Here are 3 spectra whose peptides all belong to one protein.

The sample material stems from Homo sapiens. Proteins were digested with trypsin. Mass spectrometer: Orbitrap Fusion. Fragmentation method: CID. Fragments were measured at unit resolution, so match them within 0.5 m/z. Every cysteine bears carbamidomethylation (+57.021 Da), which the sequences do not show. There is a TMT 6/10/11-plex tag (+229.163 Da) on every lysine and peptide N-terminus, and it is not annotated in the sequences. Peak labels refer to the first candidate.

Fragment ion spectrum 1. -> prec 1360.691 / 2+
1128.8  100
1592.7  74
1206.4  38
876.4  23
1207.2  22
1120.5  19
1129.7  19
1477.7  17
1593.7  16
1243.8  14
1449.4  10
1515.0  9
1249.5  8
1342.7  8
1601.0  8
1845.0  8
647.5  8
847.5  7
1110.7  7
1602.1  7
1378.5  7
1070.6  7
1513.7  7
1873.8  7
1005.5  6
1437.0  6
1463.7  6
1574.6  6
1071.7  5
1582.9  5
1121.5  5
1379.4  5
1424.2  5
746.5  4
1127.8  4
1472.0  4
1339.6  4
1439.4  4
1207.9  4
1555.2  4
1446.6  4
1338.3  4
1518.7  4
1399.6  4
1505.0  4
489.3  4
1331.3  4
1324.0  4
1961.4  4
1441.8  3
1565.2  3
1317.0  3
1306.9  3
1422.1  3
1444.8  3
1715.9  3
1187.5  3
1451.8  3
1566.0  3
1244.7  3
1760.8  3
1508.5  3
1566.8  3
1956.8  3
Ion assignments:
ion	m/z
y2 +IK	489.3
y4 +GT	647.5
y5 +V	746.5
y6 +T	847.5
y9 +PAL	1128.8
y10 +D	1243.8
y12 +EV	1472.0
y13 +E	1601.0
y14 +D	1715.9
y15 +E	1845.0
b6	876.4
b7 +E	1005.5
b8 +D	1120.5
b9 +E	1249.5
b10 +E	1378.5
b11 +V	1477.7
b12 +D	1592.7
b14 +PA	1760.8
b15 +L	1873.8
y9-H2O	1110.7
y13-H2O	1582.9
b12-H2O	1574.6
b16-H2O	1956.8
b8 isotope	1121.5
y9 isotope	1129.7
y10 isotope	1244.7
b10 isotope	1379.4
b12 isotope	1593.7
y13 isotope	1602.1
Proposed sequence: DSETVDEDEEVDPALTVGTIK (99%)

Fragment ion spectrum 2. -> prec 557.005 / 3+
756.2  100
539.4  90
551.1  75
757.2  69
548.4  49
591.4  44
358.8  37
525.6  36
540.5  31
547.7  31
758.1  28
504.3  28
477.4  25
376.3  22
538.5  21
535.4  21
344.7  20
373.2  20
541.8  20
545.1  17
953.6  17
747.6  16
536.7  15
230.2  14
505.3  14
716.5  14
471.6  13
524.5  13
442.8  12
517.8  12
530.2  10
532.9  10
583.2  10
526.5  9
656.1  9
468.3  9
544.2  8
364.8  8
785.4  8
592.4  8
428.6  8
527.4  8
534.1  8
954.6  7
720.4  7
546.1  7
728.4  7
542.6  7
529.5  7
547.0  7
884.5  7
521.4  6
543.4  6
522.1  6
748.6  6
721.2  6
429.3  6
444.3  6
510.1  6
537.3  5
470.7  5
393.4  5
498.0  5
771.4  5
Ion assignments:
ion	m/z
y1 +K	376.3
y2 +Q	504.3
y3 +S	591.4
y4 +H	728.4
y4(2+)	364.8
y5 +G	785.4
y5(2+)	393.4
y7 +PA	953.6
y7(2+)	477.4
y8(2+) +E	541.8
b2 +KE	716.5
b2(2+)	358.8
b4 +PA	884.5
b4(2+)	442.8
b5(2+) +G	471.6
b7(2+) +HS	583.2
y7-H2O(2+)	468.3
y8-H2O(2+)	532.9
p-H2O(3+)	551.1
y3 isotope	592.4
y7 isotope	954.6
Proposed sequence: KEPAGHSQK (99%)

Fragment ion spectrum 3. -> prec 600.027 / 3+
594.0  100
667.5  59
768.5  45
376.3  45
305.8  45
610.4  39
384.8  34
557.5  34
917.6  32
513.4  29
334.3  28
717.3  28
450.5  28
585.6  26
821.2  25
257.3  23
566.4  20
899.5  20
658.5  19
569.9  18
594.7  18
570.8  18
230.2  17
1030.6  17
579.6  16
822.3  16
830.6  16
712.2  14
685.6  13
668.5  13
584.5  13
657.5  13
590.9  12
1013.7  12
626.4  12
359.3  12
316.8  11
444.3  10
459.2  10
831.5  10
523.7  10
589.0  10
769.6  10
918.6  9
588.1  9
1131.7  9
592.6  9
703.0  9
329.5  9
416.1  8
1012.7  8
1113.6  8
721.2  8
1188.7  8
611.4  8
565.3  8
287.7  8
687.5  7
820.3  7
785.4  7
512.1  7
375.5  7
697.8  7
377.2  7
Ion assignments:
ion	m/z
y1 +K	376.3
y2 +H	513.4
y2(2+)	257.3
y3 +P	610.4
y3(2+)	305.8
y4 +G	667.5
y4(2+)	334.3
y5 +T	768.5
y5(2+)	384.8
b2 +TL	444.3
b4 +LC	717.3
b5 +L	830.6
b6 +S	917.6
b6(2+)	459.2
b7 +L	1030.6
b8 +T	1131.7
b8(2+)	566.4
b9 +G	1188.7
b11(2+) +PH	712.2
b6-H2O	899.5
b6-H2O(2+)	450.5
b8-H2O	1113.6
b11-H2O(2+)	703.0
y1-NH3 or b4(2+)	359.3
b8-H2O(2+) or b3	557.5
p-H2O(3+)	594.0
y1 isotope	377.2
y3 isotope	611.4
y4 isotope	668.5
y5 isotope	769.6
b5 isotope	831.5
b6 isotope	918.6
Proposed sequence: TLLCLSLTGPHK (99%)

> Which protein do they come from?
Protein RRP5 homolog (PDCD11, Q14690).